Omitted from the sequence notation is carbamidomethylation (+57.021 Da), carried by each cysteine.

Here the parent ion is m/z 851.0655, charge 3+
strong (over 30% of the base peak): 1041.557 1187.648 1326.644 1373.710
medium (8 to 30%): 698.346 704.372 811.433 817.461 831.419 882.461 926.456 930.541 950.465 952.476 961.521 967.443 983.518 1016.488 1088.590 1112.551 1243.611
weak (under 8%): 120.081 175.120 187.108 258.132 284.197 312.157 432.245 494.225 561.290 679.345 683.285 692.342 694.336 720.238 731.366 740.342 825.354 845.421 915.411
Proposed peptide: IGIIEYCSQEDMETALHELDGK (prob. 90%)
Chemical formula: C108H171N27O40S2
Bonds covered: 9 of 21
Protein match: RNA binding protein, putative (BN1205_041250, B9QR13)
Location: 361-382
Residues whose order the peaks leave open: I1-I3, I4-D11, L19-K22
Assignments:
ion	m/z
y2-NH3	187.108
b3	284.197
y4	432.245
y5	561.290
y6	698.346
y7	811.433
b7-H2O	831.419
y8	882.461
y9	983.518
y10	1112.551
y11	1243.611

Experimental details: The study covers Homo sapiens and Toxoplasma gondii RH. Experimental condition: strain: RH AP2XII-1 mAID / AP2XI-2 mAID; material: infected human foreskin fibroblast cells; genotype: AP2XII-1 and AP2XI-2 conditional double knockdown (auxin-inducible degron); treatment: indole-3-acetic acid (AP2 depletion); time: 48 h; medium: DMEM with 10% fetal bovine serum. The enzyme used for digestion was trypsin. The instrument in this experiment was Q Exactive HF.